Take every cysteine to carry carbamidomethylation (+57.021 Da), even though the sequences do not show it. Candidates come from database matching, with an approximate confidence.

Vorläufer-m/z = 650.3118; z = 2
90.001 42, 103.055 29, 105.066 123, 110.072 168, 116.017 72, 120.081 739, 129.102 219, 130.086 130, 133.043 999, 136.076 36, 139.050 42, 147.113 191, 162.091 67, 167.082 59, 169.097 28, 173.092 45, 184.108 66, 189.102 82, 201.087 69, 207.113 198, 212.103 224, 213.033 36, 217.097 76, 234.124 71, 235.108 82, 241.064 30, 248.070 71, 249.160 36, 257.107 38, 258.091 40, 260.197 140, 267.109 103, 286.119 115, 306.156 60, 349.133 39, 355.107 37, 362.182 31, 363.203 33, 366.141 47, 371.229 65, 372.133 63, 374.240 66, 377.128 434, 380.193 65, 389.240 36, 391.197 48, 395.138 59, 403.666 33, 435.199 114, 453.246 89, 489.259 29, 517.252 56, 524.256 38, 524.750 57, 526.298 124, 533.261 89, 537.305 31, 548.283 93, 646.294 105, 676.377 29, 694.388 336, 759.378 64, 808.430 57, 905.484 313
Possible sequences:
* FSCPNPAHQ[Deamidated]LK (99%)
Mods: deamidation on Q9
Formula: C57H86N16O17S
Monoisotopic mass: 1298.6078 Da
Backbone bonds with an ion: 8 of 10
Ions assigned: 110.072: immonium H, 120.081: immonium F, 129.102: y1-H2O, 130.086: y1-NH3, 133.043: immonium C(cam), 147.113: y1, 169.097: int. PA, 184.108: int. PN-CO, 207.113: a2, 212.103: int. PN, 217.097: b2-H2O, 235.108: b2, 248.070: int. SC, 258.091: int. CP, 260.197: y2, 267.109: int. HQ[Deamidated], 306.156: int. PAH, 371.229: y3-H2O, 372.133: int. CPN, 377.128: b3-H2O, 380.193: int. HQ[Deamidated]L, 389.240: y3, 395.138: b3, 435.199: int. PAHQ[Deamidated], 453.246: y8^2+, 517.252: int. PNPAH, 524.750: y9-NH3^2+, 526.298: y4, 533.261: y9^2+, 548.283: int. PAHQ[Deamidated]L, 646.294: int. PNPAHQ[Deamidated], 694.388: y6, 808.430: y7, 905.484: y8

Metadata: Cultures in LB with 2% salt (LBs20) at 25°C harvested at several OD600 values or grown in M9va with salmon serum; pellet and secretome separated, bead homogenization, TCA precipitation, trypsin digestion, nanoLC-MS/MS on Ultimate 3000 with Q Exactive. Sample conditions: organism: Vibrio anguillarum. Digested with trypsin. Tandem mass spectra were obtained on Q Exactive by means of HCD fragmentation.